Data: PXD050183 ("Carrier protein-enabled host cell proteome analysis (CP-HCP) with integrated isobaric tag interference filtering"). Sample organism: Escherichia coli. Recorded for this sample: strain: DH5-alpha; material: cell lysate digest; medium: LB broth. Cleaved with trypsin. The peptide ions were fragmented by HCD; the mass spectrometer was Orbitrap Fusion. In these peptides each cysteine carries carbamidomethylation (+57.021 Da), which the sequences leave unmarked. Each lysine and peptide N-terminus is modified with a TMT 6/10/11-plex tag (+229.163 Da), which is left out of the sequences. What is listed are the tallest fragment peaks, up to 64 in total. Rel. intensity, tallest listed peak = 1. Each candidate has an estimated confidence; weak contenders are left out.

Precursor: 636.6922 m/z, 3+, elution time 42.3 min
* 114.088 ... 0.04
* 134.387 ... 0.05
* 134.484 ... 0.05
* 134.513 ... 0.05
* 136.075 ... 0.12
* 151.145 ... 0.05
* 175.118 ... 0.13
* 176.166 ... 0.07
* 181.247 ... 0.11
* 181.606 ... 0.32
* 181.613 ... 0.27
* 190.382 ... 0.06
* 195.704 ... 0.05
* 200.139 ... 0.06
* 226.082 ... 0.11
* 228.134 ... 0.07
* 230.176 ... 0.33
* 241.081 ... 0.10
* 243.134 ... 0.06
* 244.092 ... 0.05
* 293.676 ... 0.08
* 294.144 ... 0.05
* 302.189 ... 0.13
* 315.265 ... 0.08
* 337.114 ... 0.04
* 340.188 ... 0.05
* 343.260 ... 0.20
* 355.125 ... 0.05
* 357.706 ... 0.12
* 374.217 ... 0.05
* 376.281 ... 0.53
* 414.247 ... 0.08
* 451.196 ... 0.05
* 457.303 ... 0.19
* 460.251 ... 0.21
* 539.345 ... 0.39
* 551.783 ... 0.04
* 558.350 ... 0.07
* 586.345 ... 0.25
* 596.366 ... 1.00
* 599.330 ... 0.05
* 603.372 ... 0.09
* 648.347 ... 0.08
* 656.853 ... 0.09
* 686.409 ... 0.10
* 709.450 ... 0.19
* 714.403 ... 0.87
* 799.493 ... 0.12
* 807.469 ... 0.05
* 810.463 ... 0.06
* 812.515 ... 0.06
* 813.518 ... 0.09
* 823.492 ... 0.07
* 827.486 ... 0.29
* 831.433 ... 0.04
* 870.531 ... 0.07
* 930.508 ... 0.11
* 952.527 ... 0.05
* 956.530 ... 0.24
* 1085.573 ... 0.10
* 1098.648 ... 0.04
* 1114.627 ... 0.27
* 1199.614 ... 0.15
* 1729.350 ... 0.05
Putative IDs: {"LNEQLEENLGYK": 0.99}
Modified residues: only the fixed ones; Formula: C79[13C]8H140N18[15N]2O27; Error: +7.4 ppm; Backbone bonds with an ion: 11 of 11; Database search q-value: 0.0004; From protein: Phosphoenolpyruvate carboxylase (ppc, Q8X743); Location: 224-235; Organism: Escherichia coli; Measured neutral mass: 1907.055 Da
Peak assignments: {"y1": 376.281, "y2": 539.345, "y3": 596.366, "y4": 709.450, "y5": 823.492, "y6": 952.527, "b1": 343.260, "b2": 457.303, "b3": 586.345, "b4": 714.403, "b5": 827.486, "b6": 956.530, "b7": 1085.573, "b8": 1199.614, "b5-17": 810.463, "a1": 315.265, "a3": 558.350, "a4": 686.409, "a5": 799.493, "internal NL-28": 200.139, "internal NE-18": 226.082, "internal NL": 228.134, "internal LE": 243.134, "internal NE": 244.092, "imm. Y": 136.075}